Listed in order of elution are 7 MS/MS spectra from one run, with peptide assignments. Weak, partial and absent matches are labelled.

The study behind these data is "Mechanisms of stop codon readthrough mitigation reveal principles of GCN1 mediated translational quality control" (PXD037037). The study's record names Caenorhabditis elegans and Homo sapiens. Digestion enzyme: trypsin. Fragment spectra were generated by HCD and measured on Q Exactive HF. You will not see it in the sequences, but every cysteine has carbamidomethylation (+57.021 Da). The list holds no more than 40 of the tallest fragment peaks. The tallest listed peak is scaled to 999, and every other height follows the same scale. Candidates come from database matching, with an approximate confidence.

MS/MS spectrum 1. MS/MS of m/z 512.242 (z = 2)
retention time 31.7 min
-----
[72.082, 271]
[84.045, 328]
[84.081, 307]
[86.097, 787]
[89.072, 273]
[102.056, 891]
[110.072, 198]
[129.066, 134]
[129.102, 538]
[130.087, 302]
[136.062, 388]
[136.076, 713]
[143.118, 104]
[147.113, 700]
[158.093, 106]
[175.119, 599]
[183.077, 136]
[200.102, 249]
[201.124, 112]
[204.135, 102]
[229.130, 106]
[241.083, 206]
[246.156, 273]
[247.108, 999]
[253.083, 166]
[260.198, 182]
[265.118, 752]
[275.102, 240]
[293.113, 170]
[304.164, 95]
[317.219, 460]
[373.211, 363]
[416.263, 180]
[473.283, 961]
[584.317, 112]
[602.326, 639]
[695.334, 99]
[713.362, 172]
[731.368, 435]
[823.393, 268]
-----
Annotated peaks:
84.045	imm(E-18)
86.097	imm(L/I)
102.056	a1
136.076	imm(Y)
158.093	y1-17
175.119	y1
229.130	y2-17
246.156	y2
265.118	a2
275.102	b2-18
293.113	b2
416.263	y4
473.283	y5
584.317	y6-18
602.326	y6
713.362	y7-18
731.368	y7
Best hit: EYEEGGIAR
Match probability: 99%
Cleavages seen: 6 of 8; Residues the ladder does not order: E1-Y2, G6-I7

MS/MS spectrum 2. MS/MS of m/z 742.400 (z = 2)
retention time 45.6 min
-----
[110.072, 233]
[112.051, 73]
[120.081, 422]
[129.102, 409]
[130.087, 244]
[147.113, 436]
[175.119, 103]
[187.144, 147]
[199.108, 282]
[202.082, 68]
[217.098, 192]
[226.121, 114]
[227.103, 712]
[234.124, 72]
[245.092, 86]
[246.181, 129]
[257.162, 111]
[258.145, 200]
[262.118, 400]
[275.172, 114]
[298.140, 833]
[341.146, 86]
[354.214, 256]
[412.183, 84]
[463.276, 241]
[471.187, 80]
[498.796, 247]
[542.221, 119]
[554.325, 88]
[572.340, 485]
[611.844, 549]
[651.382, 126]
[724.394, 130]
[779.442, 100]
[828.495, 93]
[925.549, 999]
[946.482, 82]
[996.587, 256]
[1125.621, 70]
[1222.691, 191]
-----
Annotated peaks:
120.081	imm(F)
129.102	y1-18
130.087	y1-17
147.113	y1
199.108	int(PT)
226.121	int(APG)
227.103	int(PE)
234.124	a2
245.092	b2-17
257.162	y2-18
258.145	y2-17
262.118	b2
275.172	y2
298.140	int(PEA)
341.146	int(NPE)
354.214	int(PGAK)
412.183	int(NPEA)
463.276	y9^2+
471.187	b4-17
498.796	y10^2+
542.221	b5-17
554.325	y5-18
572.340	y5
611.844	y12^2+
828.495	y8
925.549	y9
996.587	y10
1125.621	y11
1222.691	y12
Best hit: FNPEAPGAKPTVQK
Match probability: 99%
Cleavages seen: 8 of 13; Residues the ladder does not order: F1-N2, G7-K9, P10-V12

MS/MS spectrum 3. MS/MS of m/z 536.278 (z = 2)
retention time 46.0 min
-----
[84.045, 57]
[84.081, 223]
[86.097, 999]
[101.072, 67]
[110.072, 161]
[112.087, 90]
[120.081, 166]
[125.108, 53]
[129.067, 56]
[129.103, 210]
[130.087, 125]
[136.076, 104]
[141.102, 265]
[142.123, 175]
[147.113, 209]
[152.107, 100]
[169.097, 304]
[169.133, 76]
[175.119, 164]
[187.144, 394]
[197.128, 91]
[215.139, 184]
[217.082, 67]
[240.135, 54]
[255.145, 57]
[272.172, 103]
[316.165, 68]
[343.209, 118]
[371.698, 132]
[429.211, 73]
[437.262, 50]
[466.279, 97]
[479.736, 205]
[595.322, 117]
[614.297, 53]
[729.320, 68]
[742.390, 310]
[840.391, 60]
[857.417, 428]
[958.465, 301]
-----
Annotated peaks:
84.045	imm(E-18)
84.081	imm(K-17)
86.097	imm(L/I)
112.087	imm(R-17)
120.081	imm(F)
129.103	y1-18
130.087	y1-17
136.076	imm(Y)
147.113	y1
187.144	a2
197.128	b2-18
215.139	b2
217.082	int(TD)
371.698	y5^2+
429.211	y6^2+
466.279	y3
479.736	y7^2+
595.322	y4
742.390	y5
840.391	y6-17
857.417	y6
958.465	y7
Best hit: LTDFERYK
Match probability: 99%
Cleavages seen: 6 of 7; Residues the ladder does not order: R6-Y7

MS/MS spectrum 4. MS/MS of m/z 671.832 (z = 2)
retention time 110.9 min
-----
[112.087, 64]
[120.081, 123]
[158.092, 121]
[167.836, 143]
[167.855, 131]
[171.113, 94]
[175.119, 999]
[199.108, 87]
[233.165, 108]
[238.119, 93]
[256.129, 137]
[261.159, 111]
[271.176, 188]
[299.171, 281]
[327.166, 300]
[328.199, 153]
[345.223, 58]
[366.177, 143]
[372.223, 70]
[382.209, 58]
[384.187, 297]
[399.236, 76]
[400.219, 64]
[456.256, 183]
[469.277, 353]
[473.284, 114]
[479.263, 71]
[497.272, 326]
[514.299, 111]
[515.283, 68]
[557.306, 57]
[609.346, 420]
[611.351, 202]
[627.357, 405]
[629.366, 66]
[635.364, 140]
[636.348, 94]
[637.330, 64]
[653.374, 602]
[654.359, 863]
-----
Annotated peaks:
120.081	imm(F)
233.165	a2
261.159	b2
Best hit: LFLVMSTSSDDK
Match probability: 50%

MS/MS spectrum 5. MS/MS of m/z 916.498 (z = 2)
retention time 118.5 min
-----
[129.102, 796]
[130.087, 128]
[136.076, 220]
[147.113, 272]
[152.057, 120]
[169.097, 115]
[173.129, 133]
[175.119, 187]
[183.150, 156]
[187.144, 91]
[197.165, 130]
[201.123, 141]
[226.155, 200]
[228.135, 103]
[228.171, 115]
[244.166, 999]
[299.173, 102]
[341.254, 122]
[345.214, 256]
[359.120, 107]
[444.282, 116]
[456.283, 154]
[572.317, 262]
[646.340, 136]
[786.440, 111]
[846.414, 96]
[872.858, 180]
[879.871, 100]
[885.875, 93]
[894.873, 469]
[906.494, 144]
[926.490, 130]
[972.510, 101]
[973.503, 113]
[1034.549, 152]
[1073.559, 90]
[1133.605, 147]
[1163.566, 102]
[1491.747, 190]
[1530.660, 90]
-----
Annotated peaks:
129.102	y1-18
130.087	y1-17
147.113	y1
173.129	int(IS-28)
201.123	int(IS)
226.155	y2-18
228.135	int(VQ)
228.171	b2
244.166	y2
341.254	b3
345.214	y3
359.120	int(DNE)
444.282	y4
456.283	b4
646.340	y6
906.494	y8
926.490	b8
1034.549	y9
1073.559	b9
1491.747	y13
Best hit: KVIDNEVQFISDVTPK
Match probability: 99%
Cleavages seen: 11 of 15; Residues the ladder does not order: K1-V2, N5-V7, S11-D12

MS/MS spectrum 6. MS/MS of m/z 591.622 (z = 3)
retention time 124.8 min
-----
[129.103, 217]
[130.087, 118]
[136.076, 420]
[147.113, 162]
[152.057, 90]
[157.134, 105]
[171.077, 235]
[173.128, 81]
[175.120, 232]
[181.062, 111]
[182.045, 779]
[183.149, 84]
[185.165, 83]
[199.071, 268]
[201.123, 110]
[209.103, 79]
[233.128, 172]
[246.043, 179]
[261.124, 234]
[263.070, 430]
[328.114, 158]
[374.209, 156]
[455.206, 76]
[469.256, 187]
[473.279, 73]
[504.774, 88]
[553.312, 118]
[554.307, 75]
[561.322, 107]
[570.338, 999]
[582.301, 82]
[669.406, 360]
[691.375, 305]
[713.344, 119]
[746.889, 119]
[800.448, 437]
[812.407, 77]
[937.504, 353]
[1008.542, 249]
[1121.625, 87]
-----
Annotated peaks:
136.076	imm(Y)
175.120	y1
199.071	b2-64
209.103	int(AH)
233.128	int(PY-28)
261.124	int(PY)
263.070	b2
328.114	b3-64
374.209	int(PYL)
469.256	y8^2+
473.279	y4
504.774	y9^2+
553.312	y5-17
561.322	y10^2+
570.338	y5
582.301	int(PYLAH)
669.406	y6
691.375	y12^2+
713.344	int(PYLAHM)
746.889	y13-18^2+
800.448	y7
937.504	y8
1008.542	y9
1121.625	y10
Best hit: DM[Oxidation]EPYLAHMVPGLQR
Match probability: 99%
Cleavages seen: 10 of 14; Residues the ladder does not order: D1-M2, P4-Y5, G12-Q14

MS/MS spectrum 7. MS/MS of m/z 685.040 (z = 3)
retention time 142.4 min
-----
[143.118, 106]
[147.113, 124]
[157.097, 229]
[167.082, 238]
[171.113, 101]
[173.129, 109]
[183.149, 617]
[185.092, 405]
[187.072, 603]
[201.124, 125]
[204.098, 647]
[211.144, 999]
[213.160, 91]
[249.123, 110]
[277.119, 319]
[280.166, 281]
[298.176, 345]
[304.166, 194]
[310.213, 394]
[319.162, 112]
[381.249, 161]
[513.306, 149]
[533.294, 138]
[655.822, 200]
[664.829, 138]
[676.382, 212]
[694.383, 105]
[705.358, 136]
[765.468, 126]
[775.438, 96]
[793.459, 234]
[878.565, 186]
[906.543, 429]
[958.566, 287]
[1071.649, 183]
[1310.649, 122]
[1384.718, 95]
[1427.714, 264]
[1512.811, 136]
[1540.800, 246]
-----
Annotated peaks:
157.097	b2
187.072	y2-17
204.098	y2
304.166	b3
310.213	int(VIP)
381.249	int(PLVA)
513.306	y5
655.822	b12-18^2+
664.829	b12^2+
705.358	b13-18^2+
1310.649	b12-18
1427.714	b13
1512.811	a14
1540.800	b14
Best hit: GVFESDPPRELTVIPLVAN
Match probability: 90%
Cleavages seen: 6 of 18; Residues the ladder does not order: G1-V2, E4-T12, P15-V17, A18-N19